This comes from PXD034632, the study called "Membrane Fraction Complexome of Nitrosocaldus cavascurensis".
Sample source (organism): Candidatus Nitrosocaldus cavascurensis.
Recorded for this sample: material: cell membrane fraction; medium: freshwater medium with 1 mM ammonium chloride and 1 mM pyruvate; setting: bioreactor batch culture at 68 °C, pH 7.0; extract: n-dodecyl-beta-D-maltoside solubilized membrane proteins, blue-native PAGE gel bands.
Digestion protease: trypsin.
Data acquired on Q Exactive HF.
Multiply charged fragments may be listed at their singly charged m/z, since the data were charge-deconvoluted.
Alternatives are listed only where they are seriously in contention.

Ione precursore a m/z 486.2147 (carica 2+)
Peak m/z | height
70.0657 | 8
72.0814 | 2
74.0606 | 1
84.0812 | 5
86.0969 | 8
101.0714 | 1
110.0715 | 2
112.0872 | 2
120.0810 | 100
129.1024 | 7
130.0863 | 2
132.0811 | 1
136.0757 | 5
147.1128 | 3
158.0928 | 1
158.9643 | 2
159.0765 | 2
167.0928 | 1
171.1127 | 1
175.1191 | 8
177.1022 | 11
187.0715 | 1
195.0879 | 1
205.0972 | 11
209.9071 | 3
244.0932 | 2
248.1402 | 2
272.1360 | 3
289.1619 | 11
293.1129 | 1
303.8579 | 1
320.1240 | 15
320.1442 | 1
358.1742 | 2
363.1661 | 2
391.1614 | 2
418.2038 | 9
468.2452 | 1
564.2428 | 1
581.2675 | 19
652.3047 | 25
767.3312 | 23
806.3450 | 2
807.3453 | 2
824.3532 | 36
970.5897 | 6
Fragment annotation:
m/z 112.0872: imm R-NH3
m/z 120.0810: imm F
m/z 136.0757: imm Y
m/z 158.0928: y(1)-NH3
m/z 159.0765: internal DA-CO
m/z 175.1191: y(1)
m/z 177.1022: a(2)
m/z 187.0715: internal DA
m/z 205.0972: b(2)
m/z 244.0932: internal EN
m/z 272.1360: y(2)-NH3
m/z 289.1619: y(2)
m/z 293.1129: internal YE
m/z 320.1240: b(3)
m/z 363.1661: a(4)
m/z 391.1614: b(4)
m/z 418.2038: y(3)
m/z 564.2428: y(4)-NH3
m/z 581.2675: y(4)
m/z 652.3047: y(5)
m/z 767.3312: y(6)
m/z 806.3450: y(7)-H2O
m/z 824.3532: y(7)
Candidates, best first:
* FGDAYENR	confident, 99%
Modifications: none
Mass error: +0.4 ppm
Share of listed intensity explained: 82%
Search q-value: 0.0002
Taxon: Candidatus Nitrosocaldus